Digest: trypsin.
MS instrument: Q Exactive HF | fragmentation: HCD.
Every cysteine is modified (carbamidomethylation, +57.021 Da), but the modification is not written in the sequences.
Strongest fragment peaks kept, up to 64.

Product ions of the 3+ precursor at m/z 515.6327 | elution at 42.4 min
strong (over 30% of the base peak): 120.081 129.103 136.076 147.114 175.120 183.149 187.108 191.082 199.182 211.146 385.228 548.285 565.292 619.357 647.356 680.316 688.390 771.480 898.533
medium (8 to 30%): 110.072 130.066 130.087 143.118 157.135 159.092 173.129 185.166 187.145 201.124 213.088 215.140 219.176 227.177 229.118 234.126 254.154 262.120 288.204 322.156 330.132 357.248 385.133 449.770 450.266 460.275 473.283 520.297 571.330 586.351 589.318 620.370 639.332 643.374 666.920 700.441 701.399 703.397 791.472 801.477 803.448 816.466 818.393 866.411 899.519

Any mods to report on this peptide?
Modifications to report: none.

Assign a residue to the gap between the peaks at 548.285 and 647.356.
The spacing comes out at 99.071. That corresponds to valine (V), residue mass 99.068.

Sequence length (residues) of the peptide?
It contains 13 residues.

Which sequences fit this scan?
#1 RVEYVPLVEEALK | 0.99

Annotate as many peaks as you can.
b2-NH3 2+ 120.081
y1-H2O 129.103
y1-NH3 130.087
imm Y 136.076
y1 147.114
internal EEA 330.132
b3 385.228
y8 2+ 449.770
y4 460.275
b4 548.285
y5 589.318
a5 619.357
b5 647.356
y6 688.390
y7 801.477
y8 898.533

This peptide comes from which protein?
Acyl-CoA synthetase short-chain family member 3, mitochondrial (ACSS3, Q9H6R3), residues 231 to 243.